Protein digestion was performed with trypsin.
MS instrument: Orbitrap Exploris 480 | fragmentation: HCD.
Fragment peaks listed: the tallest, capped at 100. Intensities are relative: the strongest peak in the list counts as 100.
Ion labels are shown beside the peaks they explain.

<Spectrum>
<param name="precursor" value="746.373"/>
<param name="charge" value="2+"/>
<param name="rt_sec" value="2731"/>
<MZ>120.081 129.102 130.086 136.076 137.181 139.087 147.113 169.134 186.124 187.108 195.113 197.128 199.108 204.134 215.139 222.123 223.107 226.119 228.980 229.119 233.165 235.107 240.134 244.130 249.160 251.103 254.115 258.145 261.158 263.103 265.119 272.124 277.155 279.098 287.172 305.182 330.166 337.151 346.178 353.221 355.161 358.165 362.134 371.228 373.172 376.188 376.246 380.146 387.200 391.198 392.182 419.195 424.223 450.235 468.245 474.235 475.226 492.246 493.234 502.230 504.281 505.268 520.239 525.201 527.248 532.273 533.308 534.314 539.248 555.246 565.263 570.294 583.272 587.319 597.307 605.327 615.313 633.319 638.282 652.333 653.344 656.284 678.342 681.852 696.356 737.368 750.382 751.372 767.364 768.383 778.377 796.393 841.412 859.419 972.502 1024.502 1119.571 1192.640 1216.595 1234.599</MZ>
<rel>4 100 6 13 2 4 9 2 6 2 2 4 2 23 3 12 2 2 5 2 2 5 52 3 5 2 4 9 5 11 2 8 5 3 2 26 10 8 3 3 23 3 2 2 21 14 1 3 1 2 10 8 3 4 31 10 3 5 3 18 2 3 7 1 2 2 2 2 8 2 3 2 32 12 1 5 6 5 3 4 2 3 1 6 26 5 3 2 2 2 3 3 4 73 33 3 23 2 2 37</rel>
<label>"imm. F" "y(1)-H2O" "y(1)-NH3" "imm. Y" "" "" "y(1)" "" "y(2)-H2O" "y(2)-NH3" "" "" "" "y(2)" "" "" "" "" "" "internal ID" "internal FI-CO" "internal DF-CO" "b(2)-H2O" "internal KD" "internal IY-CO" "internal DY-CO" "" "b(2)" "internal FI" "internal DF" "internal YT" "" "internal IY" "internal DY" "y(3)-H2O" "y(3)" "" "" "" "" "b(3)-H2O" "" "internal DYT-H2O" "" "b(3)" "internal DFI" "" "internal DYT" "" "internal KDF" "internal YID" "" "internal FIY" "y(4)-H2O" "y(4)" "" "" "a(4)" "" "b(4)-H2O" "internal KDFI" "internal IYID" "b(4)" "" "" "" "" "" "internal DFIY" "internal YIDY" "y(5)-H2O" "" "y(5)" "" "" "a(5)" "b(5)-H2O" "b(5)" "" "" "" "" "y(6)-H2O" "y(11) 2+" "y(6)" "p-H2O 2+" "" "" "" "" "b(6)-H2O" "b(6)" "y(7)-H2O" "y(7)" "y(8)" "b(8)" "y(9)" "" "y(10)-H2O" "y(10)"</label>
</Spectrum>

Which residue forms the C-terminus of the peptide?
Lysine, K.

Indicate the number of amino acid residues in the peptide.
Number of residues: 12.

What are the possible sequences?
EKDFIYIDYTGK
Assignment confidence: 99%
Other contenders: nothing close

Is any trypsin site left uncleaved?
Yes: after K2 (1 in all).

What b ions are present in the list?
b2, b3, b4, b5, b6 and b8.

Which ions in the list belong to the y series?
y1, y2, y3, y4, y5, y6, y7, y8, y9, y10 and y11.

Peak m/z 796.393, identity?
m/z 796.393 is due to b(6), that is, the first 6 residues (EKDFIY), charge 1+.